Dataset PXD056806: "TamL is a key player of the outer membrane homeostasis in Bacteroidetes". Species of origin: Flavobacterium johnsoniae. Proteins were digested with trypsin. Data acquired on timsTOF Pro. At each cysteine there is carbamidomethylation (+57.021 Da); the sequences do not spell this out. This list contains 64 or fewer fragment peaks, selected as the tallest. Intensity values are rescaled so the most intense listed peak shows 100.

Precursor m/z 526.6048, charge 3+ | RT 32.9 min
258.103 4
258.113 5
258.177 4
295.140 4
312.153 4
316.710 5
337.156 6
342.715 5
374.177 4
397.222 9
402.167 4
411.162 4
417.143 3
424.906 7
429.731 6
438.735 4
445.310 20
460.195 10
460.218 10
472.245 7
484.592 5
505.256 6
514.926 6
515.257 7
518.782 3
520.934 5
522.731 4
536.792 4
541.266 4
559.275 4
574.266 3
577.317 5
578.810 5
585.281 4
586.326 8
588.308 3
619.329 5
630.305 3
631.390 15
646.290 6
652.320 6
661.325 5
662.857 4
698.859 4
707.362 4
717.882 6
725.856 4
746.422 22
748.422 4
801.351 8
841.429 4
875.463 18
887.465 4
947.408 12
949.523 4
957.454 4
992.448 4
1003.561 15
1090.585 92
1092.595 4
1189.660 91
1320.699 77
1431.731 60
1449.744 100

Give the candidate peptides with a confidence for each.
GAEMVSKEDWGLKK
Confidence in the match: high
Lower-ranked matches: none found

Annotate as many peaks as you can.
258.113 (b3), 258.177 (y2-NH3), 445.310 (y4), 520.934 (prec-NH3³⁺), 536.792 (y9-H2O²⁺), 586.326 (y10-H2O²⁺), 631.390 (y5), 746.422 (y6), 875.463 (y7), 947.408 (b9), 1003.561 (y8), 1090.585 (y9), 1189.660 (y10), 1320.699 (y11), 1431.731 (y12-H2O), 1449.744 (y12)

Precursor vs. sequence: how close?
The error is +0.4 ppm relative to the theoretical m/z of 526.6046.

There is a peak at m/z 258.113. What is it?
That peak, m/z 258.113, is b3: the first 3 residues (GAE), charge 1+.

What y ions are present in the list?
y4, y5, y6, y7, y8, y9, y10, y11 and y12.